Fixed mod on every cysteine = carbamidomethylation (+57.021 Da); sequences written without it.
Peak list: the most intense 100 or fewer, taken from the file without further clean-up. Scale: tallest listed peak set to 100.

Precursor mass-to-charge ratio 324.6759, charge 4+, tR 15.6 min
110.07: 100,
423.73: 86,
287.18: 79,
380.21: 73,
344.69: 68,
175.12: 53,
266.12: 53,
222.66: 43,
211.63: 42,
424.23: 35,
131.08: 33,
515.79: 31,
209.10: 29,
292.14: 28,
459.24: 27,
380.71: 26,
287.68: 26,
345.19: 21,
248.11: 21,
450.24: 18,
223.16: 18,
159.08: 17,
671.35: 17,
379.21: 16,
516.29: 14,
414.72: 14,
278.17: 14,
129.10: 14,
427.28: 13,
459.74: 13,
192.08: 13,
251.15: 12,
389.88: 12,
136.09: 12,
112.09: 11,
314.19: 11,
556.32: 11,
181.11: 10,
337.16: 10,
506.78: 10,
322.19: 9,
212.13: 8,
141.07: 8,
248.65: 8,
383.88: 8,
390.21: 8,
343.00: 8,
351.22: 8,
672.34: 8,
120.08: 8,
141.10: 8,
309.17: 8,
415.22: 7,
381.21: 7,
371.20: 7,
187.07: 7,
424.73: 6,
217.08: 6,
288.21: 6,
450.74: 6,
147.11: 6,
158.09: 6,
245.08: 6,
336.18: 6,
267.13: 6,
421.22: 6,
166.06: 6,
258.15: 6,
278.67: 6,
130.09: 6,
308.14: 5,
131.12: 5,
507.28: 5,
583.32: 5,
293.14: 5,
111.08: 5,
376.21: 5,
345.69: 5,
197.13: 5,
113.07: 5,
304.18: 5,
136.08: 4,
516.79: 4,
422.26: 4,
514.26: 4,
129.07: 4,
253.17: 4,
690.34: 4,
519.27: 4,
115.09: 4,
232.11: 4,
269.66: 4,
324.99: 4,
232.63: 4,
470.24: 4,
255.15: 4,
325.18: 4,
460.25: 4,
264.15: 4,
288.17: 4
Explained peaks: y1 at 175.12 | y3(2+) at 222.66 | y4(2+) at 287.18 | y5(2+) at 344.69 | y6(2+) at 380.21 | y7(2+) at 423.73 | y8(2+) at 459.24 | y9(2+) at 515.79 | y10(3+) at 389.88 | b2 at 129.07 | b3 at 266.12 | b4 at 379.21 | b5 at 450.24 | y1-NH3 at 158.09 | y2-NH3 at 314.19 | y3-NH3 at 427.28 | y4-NH3 at 556.32 | y4-H2O(2+) at 278.17 | y5-NH3 at 671.35 | y5-NH3(2+) at 336.18 | y6-H2O(2+) at 371.20 | y7-H2O(2+) at 414.72 | y9-H2O(2+) at 506.78 | b3-H2O at 248.11 | b6-H2O at 519.27 | a4 at 351.22 | int AS-CO at 131.08 | int AS-H2O at 141.07 | int AS at 159.08 | int AH-CO at 181.11 | int AD at 187.07 | int AH at 209.10 | int DE-CO at 217.08 | int HL-CO at 223.16 | int DE at 245.08 | int HL at 251.15 | int AHL at 322.19 | int DELR at 514.26 | immonium H at 110.07 | immonium R-NH3 at 112.09 | immonium H+i at 111.08 | b3+i at 267.13 | y4(2+)+i at 287.68 | y5(2+)+i at 345.19 | y5(2+)+2i at 345.69 | y6(2+)+i at 380.71 | y6(2+)+2i at 381.21 | y10(3+)+i at 390.21 | y7-H2O(2+)+i at 415.22 | y7(2+)+i at 424.23 | y7(2+)+2i at 424.73 | y8(2+)+i at 459.74 | y8(2+)+2i at 460.25 | y9-H2O(2+)+i at 507.28 | y9(2+)+i at 516.29 | y9(2+)+2i at 516.79
Ranked matches: {"GAHLASADELRR": 0.99}
Modified residues: none; Molecular formula: C53H90N20O18; Theoretical neutral mass: 1294.6742 Da; Error: +0.2 ppm; Intensity explained: 78%; Protein's organism: Homo sapiens; Observed mass: 1294.674 Da; Residues whose order the peaks leave open: G1-A2, L10-R11

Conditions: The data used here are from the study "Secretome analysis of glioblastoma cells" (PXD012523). The sample analysed here came from Homo sapiens. Recorded for this sample: strain: LN308 glioblastoma cell line; material: conditioned medium (secretome); medium: serum-free DMEM; extract: ethanol-precipitated proteins, tryptic digest. Digestion was done with trypsin. The fragmentation method was HCD, and the measurements were made on Q Exactive.